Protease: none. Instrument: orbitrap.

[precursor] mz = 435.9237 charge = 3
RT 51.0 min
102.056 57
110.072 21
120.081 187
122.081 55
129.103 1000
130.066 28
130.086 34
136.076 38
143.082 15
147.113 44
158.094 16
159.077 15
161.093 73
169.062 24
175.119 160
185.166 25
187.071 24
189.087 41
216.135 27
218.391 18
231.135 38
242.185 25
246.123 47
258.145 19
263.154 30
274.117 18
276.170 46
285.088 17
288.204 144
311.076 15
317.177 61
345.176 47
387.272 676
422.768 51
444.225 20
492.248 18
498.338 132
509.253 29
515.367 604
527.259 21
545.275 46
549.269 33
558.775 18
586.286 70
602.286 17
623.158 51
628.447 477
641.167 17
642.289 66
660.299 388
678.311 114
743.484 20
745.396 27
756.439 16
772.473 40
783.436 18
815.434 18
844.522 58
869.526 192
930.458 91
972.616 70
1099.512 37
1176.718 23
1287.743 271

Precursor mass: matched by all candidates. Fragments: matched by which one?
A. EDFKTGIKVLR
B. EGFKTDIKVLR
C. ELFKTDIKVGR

Answer: B, EGFKTDIKVLR. For the b and y ions, the match counts are 7 for A, 12 for B and 2 for C.

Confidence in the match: 99%
Ions assigned: 102.056 a1+ | 120.081 Imm-F | 158.094 y1-NH3+ | 159.077 a2+ | 169.062 b2-H2O+ | 175.119 y1+ | 187.071 b2+ | 242.185 internal-IK | 276.170 internal-FK | 288.204 y2+ | 345.176 internal-KTD | 387.272 y3+ | 422.768 y7++ | 444.225 b4-H2O+ | 492.248 internal-FKTD | 498.338 y4-NH3+ | 515.367 y4+ | 545.275 b5-H2O+ | 628.447 y5+ | 660.299 b6-H2O+ | 678.311 b6+ | 743.484 y6+ | 844.522 y7+ | 972.616 y8+ | 1176.718 y10+